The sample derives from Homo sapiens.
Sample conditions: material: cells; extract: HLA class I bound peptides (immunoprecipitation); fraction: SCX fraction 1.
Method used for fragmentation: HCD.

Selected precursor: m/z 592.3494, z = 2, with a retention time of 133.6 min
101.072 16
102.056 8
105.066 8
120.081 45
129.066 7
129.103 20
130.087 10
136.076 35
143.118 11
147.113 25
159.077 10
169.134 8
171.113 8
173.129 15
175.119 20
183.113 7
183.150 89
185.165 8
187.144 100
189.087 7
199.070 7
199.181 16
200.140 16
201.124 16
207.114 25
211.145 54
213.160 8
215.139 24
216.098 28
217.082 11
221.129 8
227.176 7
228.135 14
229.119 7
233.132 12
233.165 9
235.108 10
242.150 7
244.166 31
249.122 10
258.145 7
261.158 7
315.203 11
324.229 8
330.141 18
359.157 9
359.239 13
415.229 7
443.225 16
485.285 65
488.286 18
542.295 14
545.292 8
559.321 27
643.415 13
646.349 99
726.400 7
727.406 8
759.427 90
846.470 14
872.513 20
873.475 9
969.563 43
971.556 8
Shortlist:
#1 TLPILTTQ(deam)APK, firm
Modifications: deamidation on Q8
Formula: C54H94N12O17
Theoretical neutral mass: 1182.6860 Da
Matched intensity: 34%
Bonds covered: 7 of 10
Source protein: Collagen alpha-1(XII) chain (COL12A1, Q99715)
Precursor neutral mass: 1182.684 Da
Residues whose order the peaks leave open: T1-L2, L5-T6, T7-Q8
Ion assignments:
101.072 16 unassigned
102.056 8 unassigned
105.066 8 unassigned
120.081 45 unassigned
129.066 7 unassigned
129.103 20 y1-18
130.087 10 y1-17
136.076 35 unassigned
143.118 11 unassigned
147.113 25 y1
159.077 10 unassigned
169.134 8 unassigned
171.113 8 unassigned
173.129 15 unassigned
175.119 20 unassigned
183.113 7 unassigned
183.150 89 unassigned
185.165 8 unassigned
187.144 100 a2
189.087 7 unassigned
199.070 7 unassigned
199.181 16 unassigned
200.140 16 unassigned
201.124 16 unassigned
207.114 25 unassigned
211.145 54 unassigned
213.160 8 unassigned
215.139 24 b2
216.098 28 unassigned
217.082 11 unassigned
221.129 8 unassigned
227.176 7 unassigned
228.135 14 unassigned
229.119 7 unassigned
233.132 12 unassigned
233.165 9 unassigned
235.108 10 unassigned
242.150 7 unassigned
244.166 31 y2
249.122 10 unassigned
258.145 7 unassigned
261.158 7 unassigned
315.203 11 y3
324.229 8 internal LPI
330.141 18 unassigned
359.157 9 unassigned
359.239 13 unassigned
415.229 7 unassigned
443.225 16 unassigned
485.285 65 y9(2+)
488.286 18 unassigned
542.295 14 unassigned
545.292 8 y5
559.321 27 unassigned
643.415 13 unassigned
646.349 99 unassigned
726.400 7 unassigned
727.406 8 unassigned
759.427 90 y7
846.470 14 unassigned
872.513 20 y8
873.475 9 unassigned
969.563 43 y9
971.556 8 unassigned